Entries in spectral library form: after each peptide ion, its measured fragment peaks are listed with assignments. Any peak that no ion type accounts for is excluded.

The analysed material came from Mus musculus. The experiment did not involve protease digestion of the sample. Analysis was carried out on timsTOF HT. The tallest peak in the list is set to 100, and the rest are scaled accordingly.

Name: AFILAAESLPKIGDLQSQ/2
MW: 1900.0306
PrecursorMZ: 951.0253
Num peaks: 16
216.094 17 y2-18
219.110 22 b2
234.107 30 y2
332.195 28 b3
359.155 25 AAES internal
362.163 37 y3
445.281 52 b4
516.318 47 b5
587.354 87 b6
713.913 16 b14^2
716.403 67 b7
776.425 17 y15-18^2
898.507 17 b9-18
985.526 95 y9
986.531 100 y9 iso1
1098.613 25 y10
Conf.: confident, 99%

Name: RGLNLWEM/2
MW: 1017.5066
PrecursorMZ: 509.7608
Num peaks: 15
261.088 14 y2-18
327.215 3 b3
370.713 3 b6^2
424.227 4 b4-17
426.727 2 b7-17^2
435.233 2 b7^2
441.259 34 b4
501.251 3 parent-17^2
526.348 69 a5
554.344 100 b5
712.427 45 a6
740.418 98 b6
841.469 16 a7
852.446 3 b7-17
869.463 38 b7
Conf.: fairly confident, 90%

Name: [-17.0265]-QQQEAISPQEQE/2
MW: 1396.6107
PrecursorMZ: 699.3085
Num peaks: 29
240.098 10 b2
258.108 20 y2-18
259.091 3 y2-17
276.121 3 y2
313.153 2 SPQ internal
329.145 14 QEA internal
340.161 3 a3
351.129 6 b3-17
355.160 9 PQE internal
368.158 53 b3
387.150 4 y3-18
388.135 3 y3-17
442.230 2 QEAI internal
469.205 5 a4
480.173 14 b4-17
483.219 11 PQEQ internal
497.201 65 b4
550.224 4 b5-18
551.210 7 b5-17
568.239 100 b5
613.249 6 y5-17
630.274 53 y5
653.325 2 a6
681.318 18 b6
717.308 88 y6
768.357 16 b7
812.373 2 y7-18
813.366 2 y7-17
830.397 4 y7
Conf.: fairly confident, 90%

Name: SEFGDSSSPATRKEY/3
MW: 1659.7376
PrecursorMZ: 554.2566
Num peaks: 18
217.082 3 b2
270.143 5 PAT internal
293.114 3 y2-18
364.147 3 b3
482.231 13 y13^3
525.241 3 y14^3
563.280 28 y10^2
595.319 3 y4
620.795 15 y11^2
640.304 2 y12-18^2
640.800 3 y12-17^2
649.305 73 y12^2
696.375 2 y5
713.835 4 y13-18^2
722.842 100 y13^2
767.399 3 y6
778.360 4 y14-18^2
864.464 14 y7
Conf.: confident, 99%